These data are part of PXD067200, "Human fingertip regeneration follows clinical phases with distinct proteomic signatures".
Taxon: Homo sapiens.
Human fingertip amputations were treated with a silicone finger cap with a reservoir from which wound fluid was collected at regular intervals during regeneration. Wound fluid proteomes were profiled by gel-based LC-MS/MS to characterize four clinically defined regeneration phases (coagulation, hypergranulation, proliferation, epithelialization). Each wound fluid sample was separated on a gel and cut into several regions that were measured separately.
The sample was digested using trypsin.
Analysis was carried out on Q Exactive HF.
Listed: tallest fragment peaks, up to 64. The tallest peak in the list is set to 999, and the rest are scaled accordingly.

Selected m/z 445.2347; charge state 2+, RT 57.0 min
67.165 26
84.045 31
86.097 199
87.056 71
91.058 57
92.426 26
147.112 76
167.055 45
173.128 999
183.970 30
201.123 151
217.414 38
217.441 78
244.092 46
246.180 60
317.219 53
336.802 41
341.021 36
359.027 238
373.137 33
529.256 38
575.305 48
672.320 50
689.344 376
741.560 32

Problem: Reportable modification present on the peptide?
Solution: None.

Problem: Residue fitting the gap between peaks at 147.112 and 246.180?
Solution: Observed 99.068, residue mass 99.068, matched to valine (V).

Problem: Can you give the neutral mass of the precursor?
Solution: 888.455 Da, i.e. (m/z − 1.00728) × 2.

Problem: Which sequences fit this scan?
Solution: SLNEEAVK - almost certain, 99%

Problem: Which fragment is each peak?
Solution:
84.045: imm E-H2O
86.097: imm L/I
87.056: imm N
147.112: y1+
173.128: a2+
201.123: b2+
244.092: internal NE
246.180: y2+
317.219: y3+
373.137: internal NEE
575.305: y5+
672.320: y6-NH3+
689.344: y6+